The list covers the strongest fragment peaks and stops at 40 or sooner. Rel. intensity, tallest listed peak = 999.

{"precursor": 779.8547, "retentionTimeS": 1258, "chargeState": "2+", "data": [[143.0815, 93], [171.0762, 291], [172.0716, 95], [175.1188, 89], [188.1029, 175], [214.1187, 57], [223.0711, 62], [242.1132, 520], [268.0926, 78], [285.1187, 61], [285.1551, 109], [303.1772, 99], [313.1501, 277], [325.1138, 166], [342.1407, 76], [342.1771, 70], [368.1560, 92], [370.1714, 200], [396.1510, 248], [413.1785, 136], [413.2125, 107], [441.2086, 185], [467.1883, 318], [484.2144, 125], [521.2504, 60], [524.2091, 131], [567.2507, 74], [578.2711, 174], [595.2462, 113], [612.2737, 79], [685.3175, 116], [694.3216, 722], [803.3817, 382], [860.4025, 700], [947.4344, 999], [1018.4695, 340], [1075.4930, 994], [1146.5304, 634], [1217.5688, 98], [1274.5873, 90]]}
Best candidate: GNP[Oxidation]GAAGASGPQGSMGAR
Match confidence: 95%
PTMs: oxidation on P3 | Precursor error: -0.4 ppm | Matched intensity: 92% | Protein's organism: Sparus aurata | Residues whose order the peaks leave open: G1-N2, P11-Q12, S14-M15, G16-A17
Matched peaks: y1 (175.1188), y3 (303.1772), y5 (521.2504), y6 (578.2711), y8 (803.3817), y9 (860.4025), y10 (947.4344), y11 (1018.4695), y12 (1075.4930), y13 (1146.5304), y14 (1217.5688), y15 (1274.5873), y16++ (694.3216), b2 (172.0716), b3 (285.1187), b4 (342.1407), b5 (413.1785), b6 (484.2144), b8 (612.2737), y16-H2O++ (685.3175), b3-NH3 (268.0926), b4-NH3 (325.1138), b5-NH3 (396.1510), b6-NH3 (467.1883), b7-NH3 (524.2091), b8-NH3 (595.2462), int AA (143.0815), int P[Oxidation]G (171.0762), int P[Oxidation]GA (242.1132), int P[Oxidation]GAA (313.1501), int SGPQ (370.1714), int P[Oxidation]GAAGA (441.2086)

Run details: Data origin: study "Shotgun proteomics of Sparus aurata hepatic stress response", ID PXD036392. Derived from Sparus aurata. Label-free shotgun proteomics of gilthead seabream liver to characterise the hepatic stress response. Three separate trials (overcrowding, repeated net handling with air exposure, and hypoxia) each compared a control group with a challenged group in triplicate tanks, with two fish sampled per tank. Recorded for this sample: material: liver; trial: net handling; time: 45 days. The proteins had been digested by trypsin. The measurements were made on Q Exactive.